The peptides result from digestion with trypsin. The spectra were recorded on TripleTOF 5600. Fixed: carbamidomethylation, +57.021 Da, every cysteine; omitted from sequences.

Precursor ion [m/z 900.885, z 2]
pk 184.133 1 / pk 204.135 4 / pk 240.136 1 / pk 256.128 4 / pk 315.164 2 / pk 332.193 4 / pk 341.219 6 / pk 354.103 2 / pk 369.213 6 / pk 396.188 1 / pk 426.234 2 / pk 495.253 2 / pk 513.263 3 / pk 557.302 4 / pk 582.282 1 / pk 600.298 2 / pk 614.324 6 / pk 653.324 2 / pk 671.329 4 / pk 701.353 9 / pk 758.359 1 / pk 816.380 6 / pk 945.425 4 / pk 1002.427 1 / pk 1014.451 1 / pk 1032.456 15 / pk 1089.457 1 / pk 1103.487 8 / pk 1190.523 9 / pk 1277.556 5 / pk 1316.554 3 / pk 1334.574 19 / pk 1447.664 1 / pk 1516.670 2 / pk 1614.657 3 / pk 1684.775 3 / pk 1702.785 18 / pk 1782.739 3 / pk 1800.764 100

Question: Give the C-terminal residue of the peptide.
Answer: It is lysine (K).

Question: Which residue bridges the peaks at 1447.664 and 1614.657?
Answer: gap=166.993; residue=serine (S) with phosphorylation; residue mass=166.998

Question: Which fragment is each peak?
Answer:
| m/z | ion |
|---|---|
| 204.135 | y2 +GK |
| 332.193 | y3 +Q |
| 557.302 | y5 +PQ |
| 614.324 | y6 +G |
| 701.353 | y7 +S |
| 816.380 | y8 +D |
| 945.425 | y9 +E |
| 1032.456 | y10 +S |
| 1103.487 | y11 +A |
| 1190.523 | y12 +S |
| 1277.556 | y13 +S |
| 1334.574 | y14 +G |
| 1447.664 | y15 +L |
| 1614.657 | y16 +S(ph) |
| 354.103 | b3 +SVS(ph) |
| 315.164 | y3-NH3 |
| 1014.451 | y10-H2O |
| 1316.554 | y14-H2O |
| 1516.670 | y16-H3PO4 |
| 256.128 | b3-H3PO4 |
| 369.213 | b4-H3PO4 |
| 426.234 | b5-H3PO4 |
| 513.263 | b6-H3PO4 |
| 600.298 | b7-H3PO4 |
| 671.329 | b8-H3PO4 |
| 758.359 | b9-H3PO4 |
| 1002.427 | b11-H3PO4 |
| 1089.457 | b12-H3PO4 |
| 1800.764 | prec |

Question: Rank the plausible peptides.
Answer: SVS(ph)LGSSASEDSGPQQGK
Estimated confidence: 85%
Alternative assignments: S(ph)VSLGSSASEDSGPQQGK [10%]
Positional isomers that this scan does not fully resolve.

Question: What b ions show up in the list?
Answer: b3.

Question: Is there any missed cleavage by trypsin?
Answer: Missed sites: 0.